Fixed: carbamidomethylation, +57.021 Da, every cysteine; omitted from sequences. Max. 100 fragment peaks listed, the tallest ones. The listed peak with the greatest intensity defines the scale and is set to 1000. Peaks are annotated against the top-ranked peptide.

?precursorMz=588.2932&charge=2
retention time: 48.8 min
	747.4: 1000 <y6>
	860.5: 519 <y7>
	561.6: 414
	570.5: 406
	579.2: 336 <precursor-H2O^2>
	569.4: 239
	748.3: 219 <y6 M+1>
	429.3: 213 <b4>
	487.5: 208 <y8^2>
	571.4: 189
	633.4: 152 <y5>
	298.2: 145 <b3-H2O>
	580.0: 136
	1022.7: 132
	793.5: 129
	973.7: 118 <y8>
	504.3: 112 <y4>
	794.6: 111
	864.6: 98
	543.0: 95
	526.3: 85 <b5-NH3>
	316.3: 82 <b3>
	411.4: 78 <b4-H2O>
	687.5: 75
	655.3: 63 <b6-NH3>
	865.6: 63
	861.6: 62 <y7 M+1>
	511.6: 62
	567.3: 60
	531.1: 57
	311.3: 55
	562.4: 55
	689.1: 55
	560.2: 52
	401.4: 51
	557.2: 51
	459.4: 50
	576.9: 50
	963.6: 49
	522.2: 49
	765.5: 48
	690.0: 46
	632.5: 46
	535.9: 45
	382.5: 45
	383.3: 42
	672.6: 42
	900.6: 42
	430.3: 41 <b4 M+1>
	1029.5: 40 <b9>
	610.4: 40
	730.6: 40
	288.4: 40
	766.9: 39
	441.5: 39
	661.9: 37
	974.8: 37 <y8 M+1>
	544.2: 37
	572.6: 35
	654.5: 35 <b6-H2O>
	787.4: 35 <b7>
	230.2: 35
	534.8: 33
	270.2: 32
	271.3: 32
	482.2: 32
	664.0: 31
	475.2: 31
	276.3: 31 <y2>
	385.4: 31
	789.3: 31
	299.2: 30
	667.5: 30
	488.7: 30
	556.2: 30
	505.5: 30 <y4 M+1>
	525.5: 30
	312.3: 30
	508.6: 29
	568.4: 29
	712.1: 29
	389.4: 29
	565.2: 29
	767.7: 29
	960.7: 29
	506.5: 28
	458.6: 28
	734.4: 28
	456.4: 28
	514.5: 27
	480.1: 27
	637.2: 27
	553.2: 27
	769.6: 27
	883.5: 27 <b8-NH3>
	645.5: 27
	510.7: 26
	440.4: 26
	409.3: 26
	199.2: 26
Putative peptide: N(+0.98)SLLNEDLEK
How sure: 0.98
Formula: C49H82N12O21
Calculated mass: 1174.5717 Da
Precursor mass error: +0.1 ppm
Share of listed intensity explained: 45%
Bond coverage: 8 of 9
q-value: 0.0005
Protein's organism: Mus musculus
Precursor neutral mass: 1174.572 Da
Order not shown by the fragments: N1-S2

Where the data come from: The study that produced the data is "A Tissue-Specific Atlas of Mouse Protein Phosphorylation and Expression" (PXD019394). The sample was taken from Mus musculus. The proteins underwent trypsin digestion. These are CID spectra acquired on LTQ Orbitrap. Fragment m/z values are accurate only to about 0.5.